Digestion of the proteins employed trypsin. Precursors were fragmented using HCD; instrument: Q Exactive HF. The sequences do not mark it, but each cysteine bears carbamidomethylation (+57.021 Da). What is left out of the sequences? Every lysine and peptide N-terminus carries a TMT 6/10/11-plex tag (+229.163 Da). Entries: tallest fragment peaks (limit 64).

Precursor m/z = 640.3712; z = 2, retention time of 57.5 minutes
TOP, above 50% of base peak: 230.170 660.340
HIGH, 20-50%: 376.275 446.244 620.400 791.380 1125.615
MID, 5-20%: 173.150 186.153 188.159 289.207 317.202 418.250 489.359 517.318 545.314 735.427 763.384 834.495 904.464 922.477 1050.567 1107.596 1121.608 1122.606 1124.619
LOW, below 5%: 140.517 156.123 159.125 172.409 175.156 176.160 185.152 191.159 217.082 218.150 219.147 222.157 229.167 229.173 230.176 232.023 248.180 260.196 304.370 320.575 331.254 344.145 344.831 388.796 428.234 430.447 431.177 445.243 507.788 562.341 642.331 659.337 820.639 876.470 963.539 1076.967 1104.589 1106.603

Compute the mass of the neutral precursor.
That works out to 1278.728 Da: (m/z − 1.00728) × 2.

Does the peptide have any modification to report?
No.

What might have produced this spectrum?
* SEVDMLK, 99%

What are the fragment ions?
- 376.28: y1
- 489.36: y2
- 620.40: y3
- 735.43: y4
- 834.50: y5
- 963.54: y6
- 317.20: b1
- 446.24: b2
- 545.31: b3
- 660.34: b4
- 791.38: b5
- 904.46: b6
- 428.23: b2-H2O
- 642.33: b4-H2O
- 289.21: a1
- 418.25: a2
- 517.32: a3
- 763.38: a5
- 876.47: a6
- 344.15: int(EVD)
- 230.17: intact tag